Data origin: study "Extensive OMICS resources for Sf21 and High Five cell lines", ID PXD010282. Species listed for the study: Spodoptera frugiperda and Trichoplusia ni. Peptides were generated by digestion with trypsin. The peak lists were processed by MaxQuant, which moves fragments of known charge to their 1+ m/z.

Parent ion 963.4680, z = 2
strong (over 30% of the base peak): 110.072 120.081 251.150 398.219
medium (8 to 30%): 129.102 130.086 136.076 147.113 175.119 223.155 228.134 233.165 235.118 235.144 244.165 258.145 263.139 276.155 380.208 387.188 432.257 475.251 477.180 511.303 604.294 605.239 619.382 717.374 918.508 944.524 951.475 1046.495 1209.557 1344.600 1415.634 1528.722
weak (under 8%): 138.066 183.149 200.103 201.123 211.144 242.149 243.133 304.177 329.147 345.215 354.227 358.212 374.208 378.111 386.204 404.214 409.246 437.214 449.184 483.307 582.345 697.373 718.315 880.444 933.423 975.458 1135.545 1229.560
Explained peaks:
b3	398.219
imm. H	110.072
int LH	251.150
imm. F	120.081
imm. Y	136.076
y4	475.251
y12	1415.634
int LH-CO	223.155
y1-H2O	129.102
y1	147.113
y2-H2O	258.145
y5	604.294
b3-H2O	380.208
a2	233.165
b9	1046.495
y2	276.155
b10	1209.557
y3-NH3	387.188
y1-NH3	130.086
y13	1528.722
y8	951.475
b4	511.303
y11	1344.600
y6	717.374
int HLAD	437.214
b8	975.458
y3-H2O	386.204
y7	880.444
y3	404.214
y10	1229.560
b6	697.373
b5	582.345
int AQ	200.103
int IE	243.133
int EAQ	329.147
a4	483.307
Proposed peptide: FLHLADYDAYIEAQEK (prob. 0.99)
PTMs: none
Intensity explained: 70%
Bonds covered: 12 of 15
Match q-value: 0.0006
Observed mass: 1924.921 Da
Order not fixed by the main ion series: F1-H3, Y7-D8